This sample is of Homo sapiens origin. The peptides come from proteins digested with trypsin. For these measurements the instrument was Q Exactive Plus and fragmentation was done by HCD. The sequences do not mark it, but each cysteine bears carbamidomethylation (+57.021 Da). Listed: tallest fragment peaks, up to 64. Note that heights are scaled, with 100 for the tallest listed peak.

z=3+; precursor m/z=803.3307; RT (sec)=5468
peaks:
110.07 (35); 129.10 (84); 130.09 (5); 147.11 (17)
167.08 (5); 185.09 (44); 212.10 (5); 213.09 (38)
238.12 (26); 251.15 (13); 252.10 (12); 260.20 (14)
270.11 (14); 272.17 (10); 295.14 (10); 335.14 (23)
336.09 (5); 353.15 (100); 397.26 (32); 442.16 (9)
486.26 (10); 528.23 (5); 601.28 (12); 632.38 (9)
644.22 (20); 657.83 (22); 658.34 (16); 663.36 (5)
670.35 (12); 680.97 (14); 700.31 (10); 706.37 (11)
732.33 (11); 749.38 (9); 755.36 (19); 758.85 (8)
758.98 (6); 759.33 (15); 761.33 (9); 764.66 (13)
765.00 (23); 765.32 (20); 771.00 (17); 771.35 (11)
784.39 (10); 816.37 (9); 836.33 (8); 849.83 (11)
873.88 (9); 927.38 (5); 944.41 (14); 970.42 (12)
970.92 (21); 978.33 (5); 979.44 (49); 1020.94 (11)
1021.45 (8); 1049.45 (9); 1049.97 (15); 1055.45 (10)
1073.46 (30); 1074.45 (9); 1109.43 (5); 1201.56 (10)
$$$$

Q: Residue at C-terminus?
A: That is lysine (K).

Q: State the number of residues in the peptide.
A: Peptide length = 21 residues.

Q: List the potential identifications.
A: DPGT[+79.9663]PNDDSDIKECNSADHIK
How sure: 99%
Runners-up: nothing close

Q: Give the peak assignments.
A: 110.07 (Imm-H); 129.10 (y1-H2O); 130.09 (y1-NH3); 147.11 (y1); 185.09 (a2); 212.10 (internal PN); 213.09 (b2); 251.15 (internal HI); 252.10 (b3-H2O); 260.20 (y2); 270.11 (b3); 336.09 (internal PGT[+79.9663]); 353.15 (b4-H3PO4); 397.26 (y3); 442.16 (internal PNDD); 486.26 (internal DIKE); 528.23 (y9-H2O++); 601.28 (y10++); 657.83 (y11++); 670.35 (y6); 758.85 (y13++); 784.39 (y7); 816.37 (y14++); 873.88 (y15++); 927.38 (y8-NH3); 944.41 (y8); 970.42 (y17-H2O++); 970.92 (y17-NH3++); 979.44 (y17++); 1020.94 (y18-H3PO4++); 1049.45 (y19-H3PO4++); 1055.45 (y9-H2O); 1073.46 (y9); 1109.43 (b11-H3PO4); 1201.56 (y10)

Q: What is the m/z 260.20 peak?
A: m/z 260.20 = y2; the last 2 residues (IK), charge 1+.

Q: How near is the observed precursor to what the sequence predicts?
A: Theoretical m/z = 803.3284, thus error = +2.8 ppm.

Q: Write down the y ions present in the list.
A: y1, y2, y3, y6, y7, y8, y9, y10, y11, y13, y14, y15 and y17.

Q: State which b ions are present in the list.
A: b2 and b3.